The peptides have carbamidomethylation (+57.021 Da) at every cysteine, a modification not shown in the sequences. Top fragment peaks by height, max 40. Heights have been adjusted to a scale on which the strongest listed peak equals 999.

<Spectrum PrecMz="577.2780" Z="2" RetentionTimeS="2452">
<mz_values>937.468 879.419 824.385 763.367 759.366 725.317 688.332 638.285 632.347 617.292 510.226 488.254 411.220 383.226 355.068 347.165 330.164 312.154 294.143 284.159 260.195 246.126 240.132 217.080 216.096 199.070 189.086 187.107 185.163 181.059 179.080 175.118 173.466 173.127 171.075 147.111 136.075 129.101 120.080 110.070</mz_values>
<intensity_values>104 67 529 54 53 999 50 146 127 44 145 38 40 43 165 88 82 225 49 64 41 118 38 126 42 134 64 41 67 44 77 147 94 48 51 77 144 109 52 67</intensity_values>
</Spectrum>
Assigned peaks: y1 +R 175.118, y3 +GD 347.165, y4 +Y 510.226, y5 +Q 638.285, y6 +S 725.317, y7 +V 824.385, y8 +I 937.468, b2 +ES 217.080, b3 +I 330.164, b2-H2O 199.070, b3-H2O 312.154, b4-H2O 411.220, a2 189.086, internal VS 187.107, internal SQ 216.096, immonium Y 136.075
Peptide matches:
#1 ESIVSQYGDR (0.99)
Elemental formula: C48H76N14O19; Calculated monoisotopic mass: 1152.5411 Da; Backbone bonds with an ion: 7 of 9; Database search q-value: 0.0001; Measured neutral mass: 1152.541 Da; Order not shown by the fragments: E1-S2, G8-D9

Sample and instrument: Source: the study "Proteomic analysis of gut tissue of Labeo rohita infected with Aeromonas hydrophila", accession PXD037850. This sample is of Labeo rohita origin. Sample details: material: intestine tissue; treatment: vehicle (PBS injection); time: 48 hours post infection. Peptides were generated by digestion with trypsin. The instrument was Orbitrap Fusion, and the fragmentation method was HCD.